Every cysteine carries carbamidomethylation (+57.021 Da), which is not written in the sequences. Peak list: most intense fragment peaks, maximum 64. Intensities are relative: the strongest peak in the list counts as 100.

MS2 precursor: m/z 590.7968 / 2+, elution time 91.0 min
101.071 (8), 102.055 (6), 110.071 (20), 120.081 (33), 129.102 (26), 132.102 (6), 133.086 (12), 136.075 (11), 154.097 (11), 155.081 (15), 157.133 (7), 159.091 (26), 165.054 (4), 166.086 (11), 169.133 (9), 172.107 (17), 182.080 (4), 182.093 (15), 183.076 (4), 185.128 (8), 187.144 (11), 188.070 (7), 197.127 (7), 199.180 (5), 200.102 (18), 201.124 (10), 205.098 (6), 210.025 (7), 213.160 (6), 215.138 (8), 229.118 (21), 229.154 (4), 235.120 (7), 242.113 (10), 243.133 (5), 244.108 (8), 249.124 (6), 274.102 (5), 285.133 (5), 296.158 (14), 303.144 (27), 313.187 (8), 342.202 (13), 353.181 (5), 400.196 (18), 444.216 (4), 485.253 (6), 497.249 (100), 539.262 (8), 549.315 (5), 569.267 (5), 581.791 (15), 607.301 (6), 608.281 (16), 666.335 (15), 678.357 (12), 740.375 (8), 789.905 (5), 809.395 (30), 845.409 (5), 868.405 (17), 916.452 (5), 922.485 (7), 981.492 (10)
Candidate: QALGWQPPHF (0.99)
Modifications: none
Error: -2.9 ppm
Explained intensity: 57%
Order taken from the database: Q1-A2, G4-Q6
Identified fragments: y_4 (497.249), imm F (120.081), y_2 (303.144), imm W (159.091), imm H (110.071), y_3 (400.196), b_2 (200.102), y_7 (868.405), a_2 (172.107), y_5-NH3 (608.281), b_2-H2O (182.093), parent-H2O 2+ (581.791), b_6-H2O (666.335), b_3-NH3 (296.158), y_1 (166.086), y_8 (981.492), b_3 (313.187), internal-AL (185.128), internal-GW (244.108), a_1 (101.071), b_5-NH3 (539.262), internal-AL-CO (157.133), internal-PH (235.120), y_2-H2O (285.133), b_4-NH3 (353.181), b_2-NH3 (183.076)

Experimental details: Biological source: Homo sapiens. Sample details: material: prefrontal cortex, sarkosyl-insoluble filament extract; clinical group: FTLD-TDP type C; extract: sarkosyl-insoluble, chymotrypsin digest; fraction: 1. Proteolysis: chymotrypsin. Instrument: Q Exactive Plus (fragmentation by HCD).